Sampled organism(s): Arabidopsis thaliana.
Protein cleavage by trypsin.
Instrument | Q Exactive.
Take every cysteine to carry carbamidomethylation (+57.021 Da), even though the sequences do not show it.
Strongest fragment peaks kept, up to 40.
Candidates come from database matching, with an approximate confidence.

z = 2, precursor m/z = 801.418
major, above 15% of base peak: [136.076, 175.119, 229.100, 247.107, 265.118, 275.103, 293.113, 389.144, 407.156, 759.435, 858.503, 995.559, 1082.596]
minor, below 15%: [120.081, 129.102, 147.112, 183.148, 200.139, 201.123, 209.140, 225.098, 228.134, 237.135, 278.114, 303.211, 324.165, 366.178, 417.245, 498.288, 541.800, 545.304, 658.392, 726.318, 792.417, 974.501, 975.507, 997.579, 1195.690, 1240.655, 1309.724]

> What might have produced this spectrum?
EYNISHVTIQIER
Assignment confidence: 0.99

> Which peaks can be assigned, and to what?
y9 at 1082.596; y6 at 759.435; y7 at 858.503; y8 at 995.559; b3-H2O at 389.144; y1 at 175.119; a2 at 265.118; b3 at 407.156; immonium Y at 136.076; b2-H2O at 275.103; b2 at 293.113; SH internal at 225.098; y5 at 658.392; NI-CO internal at 200.139; y4 at 545.304; y8++ at 498.288; YN internal at 278.114; y10 at 1195.690; b6-H2O at 726.318; NI internal at 228.134; HV internal at 237.135; SHV internal at 324.165; y11 at 1309.724; y3 at 417.245; IS internal at 201.123; HV-CO internal at 209.140; precursor-H2O++ at 792.417; y9++ at 541.800

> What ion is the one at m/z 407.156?
The ion observed at m/z 407.156 is b3. It represents the first 3 residues (EYN), charge 1+.